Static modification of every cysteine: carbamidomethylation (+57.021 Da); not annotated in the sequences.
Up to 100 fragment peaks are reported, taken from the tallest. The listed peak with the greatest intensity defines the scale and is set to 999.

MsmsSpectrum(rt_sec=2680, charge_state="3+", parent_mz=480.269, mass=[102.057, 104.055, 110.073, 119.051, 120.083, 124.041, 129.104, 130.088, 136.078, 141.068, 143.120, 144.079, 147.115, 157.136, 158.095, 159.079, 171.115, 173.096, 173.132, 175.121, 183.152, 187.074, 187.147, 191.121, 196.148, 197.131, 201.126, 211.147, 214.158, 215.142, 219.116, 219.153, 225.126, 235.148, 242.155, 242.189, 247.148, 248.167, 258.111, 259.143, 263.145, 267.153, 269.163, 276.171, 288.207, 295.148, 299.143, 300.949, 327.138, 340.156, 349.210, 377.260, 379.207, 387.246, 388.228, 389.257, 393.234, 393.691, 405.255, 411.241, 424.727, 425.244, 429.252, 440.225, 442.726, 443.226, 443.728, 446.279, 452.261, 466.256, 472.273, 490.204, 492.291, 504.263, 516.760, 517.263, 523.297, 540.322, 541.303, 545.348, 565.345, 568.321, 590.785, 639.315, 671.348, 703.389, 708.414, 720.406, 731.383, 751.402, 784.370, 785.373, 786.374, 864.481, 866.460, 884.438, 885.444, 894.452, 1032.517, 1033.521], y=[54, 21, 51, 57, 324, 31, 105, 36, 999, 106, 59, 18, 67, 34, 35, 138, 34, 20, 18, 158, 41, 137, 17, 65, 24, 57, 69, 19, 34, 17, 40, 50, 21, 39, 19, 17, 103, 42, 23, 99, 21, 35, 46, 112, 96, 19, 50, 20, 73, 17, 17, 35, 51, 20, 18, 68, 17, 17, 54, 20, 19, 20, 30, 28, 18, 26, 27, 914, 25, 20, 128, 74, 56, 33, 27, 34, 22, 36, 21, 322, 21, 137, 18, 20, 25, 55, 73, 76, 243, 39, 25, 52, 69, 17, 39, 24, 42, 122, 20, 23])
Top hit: KLYYYYVGITR (99%)
Modified residues: none | Calculated mass: 1437.7656 Da | Share of listed intensity explained: 58% | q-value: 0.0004 | Neutral mass: 1437.785 Da | Order not fixed by the main ion series: K1-L2
Fragment assignments: y1 175.121 | y2 276.171 | y3 389.257 | y4 446.279 | y5 545.348 | y6 708.414 | b2 242.189 | b3 405.255 | b4 568.321 | b5 731.383 | b6 894.452 | y1-NH3 158.095 | y2-NH3 259.143 | y4-NH3 429.252 | b3-H2O 387.246 | b3-NH3 388.228 | b8-NH3 1033.521 | b8-NH3^2+ 517.263 | a3 377.260 | a4 540.322 | a5 703.389 | a6 866.460 | internal GI-CO 143.120 | internal GI 171.115 | internal IT-CO 187.147 | internal IT-H2O 197.131 | internal IT 215.142 | internal YV-CO 235.148 | internal YV 263.145 | internal YY-CO 299.143 | internal YY 327.138 | internal LYY 440.225 | internal YYY 490.204 | immonium Y 136.078

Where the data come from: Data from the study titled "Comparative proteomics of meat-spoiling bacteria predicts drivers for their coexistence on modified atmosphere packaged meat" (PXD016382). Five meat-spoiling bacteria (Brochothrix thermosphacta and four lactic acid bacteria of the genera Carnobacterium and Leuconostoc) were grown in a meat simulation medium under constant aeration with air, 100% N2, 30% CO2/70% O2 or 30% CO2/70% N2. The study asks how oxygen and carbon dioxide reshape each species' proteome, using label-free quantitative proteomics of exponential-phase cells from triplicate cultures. Sample conditions: material: bacterial cells; medium: meat simulation medium; time: exponential growth phase. The protein sample was treated with trypsin for digestion. Instrument and fragmentation method: Q Exactive HF-X, HCD.